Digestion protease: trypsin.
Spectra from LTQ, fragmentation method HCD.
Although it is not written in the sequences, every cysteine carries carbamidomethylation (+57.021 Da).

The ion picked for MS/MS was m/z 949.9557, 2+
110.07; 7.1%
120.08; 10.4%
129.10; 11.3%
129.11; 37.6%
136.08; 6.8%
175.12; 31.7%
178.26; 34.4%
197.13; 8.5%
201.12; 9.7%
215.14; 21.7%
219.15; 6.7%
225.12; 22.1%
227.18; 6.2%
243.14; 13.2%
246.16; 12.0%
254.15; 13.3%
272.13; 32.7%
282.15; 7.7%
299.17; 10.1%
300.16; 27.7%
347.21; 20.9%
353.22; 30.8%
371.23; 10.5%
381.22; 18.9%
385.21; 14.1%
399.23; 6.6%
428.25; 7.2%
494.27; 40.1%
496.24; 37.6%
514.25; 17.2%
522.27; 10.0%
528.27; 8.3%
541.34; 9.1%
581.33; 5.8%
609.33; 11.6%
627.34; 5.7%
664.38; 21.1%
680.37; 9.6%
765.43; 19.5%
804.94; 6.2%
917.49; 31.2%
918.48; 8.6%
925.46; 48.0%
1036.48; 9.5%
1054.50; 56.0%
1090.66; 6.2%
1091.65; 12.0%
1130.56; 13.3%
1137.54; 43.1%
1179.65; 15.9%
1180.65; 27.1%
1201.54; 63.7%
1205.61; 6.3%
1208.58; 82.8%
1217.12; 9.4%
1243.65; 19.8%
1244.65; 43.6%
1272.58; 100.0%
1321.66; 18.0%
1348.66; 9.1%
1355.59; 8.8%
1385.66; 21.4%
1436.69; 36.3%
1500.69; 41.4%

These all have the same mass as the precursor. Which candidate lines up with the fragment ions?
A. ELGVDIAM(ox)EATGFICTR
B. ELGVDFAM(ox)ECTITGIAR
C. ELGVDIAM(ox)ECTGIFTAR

C, namely ELGVDIAM(ox)ECTGIFTAR.

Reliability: 99%
Peak identities:
120.08 → F immonium
175.12 → y1
215.14 → a2
225.12 → b2-H2O
243.14 → b2
246.16 → y2
272.13 → internal GVD
282.15 → b3-H2O
300.16 → b3
347.21 → y3
371.23 → a4
381.22 → b4-H2O
385.21 → internal LGVD
399.23 → b4
494.27 → y4
496.24 → b5-H2O
514.25 → b5
609.33 → b6-H2O
627.34 → b6
664.38 → y6
680.37 → b7-H2O
765.43 → y7
925.46 → y8
1036.48 → y9-H2O
1054.50 → y9
1137.54 → y10-CH4SO
1201.54 → y10
1208.58 → y11-CH4SO
1272.58 → y11
1321.66 → y12-CH4SO
1385.66 → y12
1436.69 → y13-CH4SO
1500.69 → y13